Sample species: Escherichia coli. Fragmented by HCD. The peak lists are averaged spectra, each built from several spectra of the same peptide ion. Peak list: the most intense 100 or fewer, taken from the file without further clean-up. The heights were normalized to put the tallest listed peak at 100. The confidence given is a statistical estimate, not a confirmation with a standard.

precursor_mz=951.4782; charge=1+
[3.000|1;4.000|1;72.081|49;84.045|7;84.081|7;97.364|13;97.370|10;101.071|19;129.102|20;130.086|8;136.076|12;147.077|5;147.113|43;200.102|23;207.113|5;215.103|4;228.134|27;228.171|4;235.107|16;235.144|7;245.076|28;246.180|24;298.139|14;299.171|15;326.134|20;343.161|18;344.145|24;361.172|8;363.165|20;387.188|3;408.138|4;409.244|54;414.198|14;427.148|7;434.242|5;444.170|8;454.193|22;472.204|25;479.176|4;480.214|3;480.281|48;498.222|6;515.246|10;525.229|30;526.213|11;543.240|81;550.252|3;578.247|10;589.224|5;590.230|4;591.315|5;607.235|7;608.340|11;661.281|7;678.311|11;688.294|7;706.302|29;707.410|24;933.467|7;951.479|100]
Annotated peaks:
147.113,y1
246.180,y2
409.244,y3
480.281,y4
608.340,y5
707.410,y6
245.076,b2
344.145,b3
472.204,b4
543.240,b5
706.302,b6
129.102,y1-H2O
228.171,y2-H2O
591.315,y5-NH3
454.193,b4-H2O
525.229,b5-H2O
526.213,b5-NH3
688.294,b6-H2O
515.246,a5
678.311,a6
933.467,precursor-H2O
951.479,precursor
200.102,internal QA
207.113,internal AY-CO
215.103,internal DV
228.134,internal VQ
235.107,internal AY
299.171,internal VQA
343.161,internal DVQ
363.165,internal QAY
414.198,internal DVQA
72.081,imm(V)
84.045,imm(E-H2O)
84.081,imm(K-NH3)
101.071,imm(Q)
136.076,imm(Y)
Likeliest peptide: EDVQAYVK, very high, 99%
PTMs: none; Formula: C42H66N10O15; Explained intensity: 84%; Source protein: Dihydrolipoyllysine-residue acetyltransferase component of pyruvate dehydrogenase complex (aceF, P06959); Location: 359-366; Organism: Escherichia coli